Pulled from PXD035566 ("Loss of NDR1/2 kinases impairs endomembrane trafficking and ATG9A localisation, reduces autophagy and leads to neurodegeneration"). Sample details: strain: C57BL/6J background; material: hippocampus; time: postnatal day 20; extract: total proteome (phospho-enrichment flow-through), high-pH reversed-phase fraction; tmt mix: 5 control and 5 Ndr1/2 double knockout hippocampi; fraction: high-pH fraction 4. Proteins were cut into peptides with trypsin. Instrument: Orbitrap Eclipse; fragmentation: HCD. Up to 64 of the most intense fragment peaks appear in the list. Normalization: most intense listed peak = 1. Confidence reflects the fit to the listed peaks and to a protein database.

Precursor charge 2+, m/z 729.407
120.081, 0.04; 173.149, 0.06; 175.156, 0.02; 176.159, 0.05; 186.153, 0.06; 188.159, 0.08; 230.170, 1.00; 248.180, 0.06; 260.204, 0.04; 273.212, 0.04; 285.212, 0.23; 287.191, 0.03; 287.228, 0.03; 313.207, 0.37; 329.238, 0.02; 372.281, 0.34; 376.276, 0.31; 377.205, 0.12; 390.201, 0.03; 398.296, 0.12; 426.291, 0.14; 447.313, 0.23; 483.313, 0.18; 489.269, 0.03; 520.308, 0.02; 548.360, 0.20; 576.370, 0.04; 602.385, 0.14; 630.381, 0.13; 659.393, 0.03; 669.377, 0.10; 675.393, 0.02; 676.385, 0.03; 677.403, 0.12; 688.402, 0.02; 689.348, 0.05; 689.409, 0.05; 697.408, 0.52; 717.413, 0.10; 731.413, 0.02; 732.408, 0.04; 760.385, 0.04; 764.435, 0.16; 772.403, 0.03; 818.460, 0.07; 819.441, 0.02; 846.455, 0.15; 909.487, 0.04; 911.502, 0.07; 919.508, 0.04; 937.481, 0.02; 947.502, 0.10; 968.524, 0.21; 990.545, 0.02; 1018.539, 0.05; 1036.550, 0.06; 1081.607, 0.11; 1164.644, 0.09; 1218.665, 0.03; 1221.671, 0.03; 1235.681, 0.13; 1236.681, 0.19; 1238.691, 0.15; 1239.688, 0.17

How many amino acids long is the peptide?
Residues: 9.

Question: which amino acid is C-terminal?
Lysine, K.

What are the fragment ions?
y1+ +K[TMT6plex] (376.276); y2+ +A (447.313); y3+ +T (548.360); y4+ +E (677.403); y5+ +S (764.435); y6+ +F (911.502); y7+ +G (968.524); y8+ +I (1081.607); b1+ +[TMT6plex]-M[Oxidation] (377.205); y4-H2O+ (659.393); b2-CH4SO+ (426.291); b3-CH4SO+ (483.313); b4-CH4SO+ (630.381); b5-CH4SO+ (717.413); b6-CH4SO+ (846.455); b7-CH4SO+ (947.502); b8-CH4SO+ (1018.539); prec-CH4SO++ (697.408); immonium F (120.081); tag ion (230.170)

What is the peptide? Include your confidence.
[TMT6plex]-M[Oxidation]IGFSETAK[TMT6plex]
Confidence: 99%
Also possible: none in contention

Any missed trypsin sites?
No missed sites.

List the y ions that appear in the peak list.
y1, y2, y3, y4, y5, y6, y7 and y8.

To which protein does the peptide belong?
Vesicle-fusing ATPase (Nsf, P46460), residues 573 to 581.

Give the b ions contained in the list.
b1.